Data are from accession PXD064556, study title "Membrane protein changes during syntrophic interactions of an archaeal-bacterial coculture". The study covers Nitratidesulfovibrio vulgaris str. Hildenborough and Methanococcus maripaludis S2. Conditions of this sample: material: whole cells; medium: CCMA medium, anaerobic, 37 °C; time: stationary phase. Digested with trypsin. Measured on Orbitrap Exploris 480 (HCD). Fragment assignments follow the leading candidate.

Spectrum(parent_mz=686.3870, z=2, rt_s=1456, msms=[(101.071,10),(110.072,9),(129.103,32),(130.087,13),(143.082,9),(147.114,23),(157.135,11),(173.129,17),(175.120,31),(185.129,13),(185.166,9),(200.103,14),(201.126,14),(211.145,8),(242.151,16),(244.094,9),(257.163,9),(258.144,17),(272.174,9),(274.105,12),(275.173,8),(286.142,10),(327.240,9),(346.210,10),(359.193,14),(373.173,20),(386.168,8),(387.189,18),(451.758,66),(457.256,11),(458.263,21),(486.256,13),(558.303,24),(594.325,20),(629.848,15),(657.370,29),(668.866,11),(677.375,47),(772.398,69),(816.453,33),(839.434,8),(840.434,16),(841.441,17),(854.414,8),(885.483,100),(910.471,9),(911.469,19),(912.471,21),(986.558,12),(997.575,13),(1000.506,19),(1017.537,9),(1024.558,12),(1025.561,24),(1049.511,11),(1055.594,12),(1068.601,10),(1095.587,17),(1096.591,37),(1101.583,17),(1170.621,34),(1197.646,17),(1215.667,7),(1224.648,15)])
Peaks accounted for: y7-NH3 (885.483) | y7++ (451.758) | parent-H2O++ (677.375) | y10-NH3 (1170.621) | y1 (175.120) | y10++ (594.325) | y8-NH3 (1000.506) | int. GIDT (387.189) | b11 (1197.646) | b3 (242.151) | y11++ (629.848) | b2 (185.129) | a2 (157.135) | int. GID (286.142) | y8 (1017.537)
Rank 1: LAGIDTEEVLRR
How sure: almost certain, 99%
Elemental formula: C58H102N18O20
Calculated monoisotopic mass: 1370.7518 Da
Matched intensity: 35%
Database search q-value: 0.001
Precursor neutral mass: 1370.759 Da
Stretches of unproven order: T6-R11
Probably co-isolated: AAGADVAGAEELVAK, 2+, precursor 686.36. Ions: b2 (143.082) | y1 (147.114) | b3 (200.103) | b5 (386.168) | y8 (816.453) | y10 (986.558) | y11 (1101.583)